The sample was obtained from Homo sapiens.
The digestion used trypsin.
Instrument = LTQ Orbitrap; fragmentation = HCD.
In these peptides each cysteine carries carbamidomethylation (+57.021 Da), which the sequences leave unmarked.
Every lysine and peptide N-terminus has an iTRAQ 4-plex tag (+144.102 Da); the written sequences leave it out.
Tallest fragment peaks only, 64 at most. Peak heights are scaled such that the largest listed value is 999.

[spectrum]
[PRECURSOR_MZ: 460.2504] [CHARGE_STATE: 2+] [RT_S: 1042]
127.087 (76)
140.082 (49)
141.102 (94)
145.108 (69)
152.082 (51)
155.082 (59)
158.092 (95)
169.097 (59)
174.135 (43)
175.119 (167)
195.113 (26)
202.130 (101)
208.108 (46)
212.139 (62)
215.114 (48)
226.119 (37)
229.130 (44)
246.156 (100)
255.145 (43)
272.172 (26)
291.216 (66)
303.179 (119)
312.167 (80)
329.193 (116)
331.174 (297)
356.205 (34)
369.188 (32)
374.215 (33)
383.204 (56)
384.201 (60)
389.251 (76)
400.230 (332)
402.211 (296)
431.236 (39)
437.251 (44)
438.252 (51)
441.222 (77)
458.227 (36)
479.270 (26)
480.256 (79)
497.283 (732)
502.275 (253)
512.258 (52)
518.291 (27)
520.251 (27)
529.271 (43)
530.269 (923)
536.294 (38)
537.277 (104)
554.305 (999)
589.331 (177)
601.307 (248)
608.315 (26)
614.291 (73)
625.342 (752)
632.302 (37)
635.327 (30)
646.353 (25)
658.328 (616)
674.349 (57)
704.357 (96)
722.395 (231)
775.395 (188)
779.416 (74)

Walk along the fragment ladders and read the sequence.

With a charge of 2+, the precursor at m/z 460.2504 amounts to 918.486 Da as a neutral molecule.

Start at 19.018 (water plus a proton) and follow the y series from the C-terminus:
y1 175.119: +156.101 = R
y3 389.251: +214.132 = maybe L/I + T; order not shown
y4 518.291: +129.040 = E
y5 589.331: +71.040 = A
y6 704.357: +115.026 = D
Last y ion to whole peptide (MH+): 215.14 = A with the terminal +144.10

b series | from N-terminus | start H+ (1.007):
b? 331.174: +330.167 = maybe W, or A + D, or E + G, after taking off the terminal +144.10; order not shown
b? 402.211: +71.037 = A
b? 632.302: +230.091 = maybe E + T, or M + V; order not shown
From the end of the b ladder to the whole peptide (MH+, less water): 269.18 = maybe L/I + R; order not shown

From b 632.302, y 389.251 and the neutral mass: 101.05 = T
From b 632.302, y 175.119 and the neutral mass: 113.08 = L/I

The assignment is ADAETLR, and calculation gives its mass as 918.489 Da. These steps cannot tell L from I.

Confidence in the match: 0.99
Ions assigned: 145.108 -> cleaved tag | 158.092 -> y1-NH3 | 175.119 -> y1 | 303.179 -> a2 | 331.174 -> b2 | 374.215 -> a3 | 384.201 -> b3-H2O | 389.251 -> y3 | 402.211 -> b3 | 518.291 -> y4 | 589.331 -> y5 | 614.291 -> b5-H2O | 632.302 -> b5 | 704.357 -> y6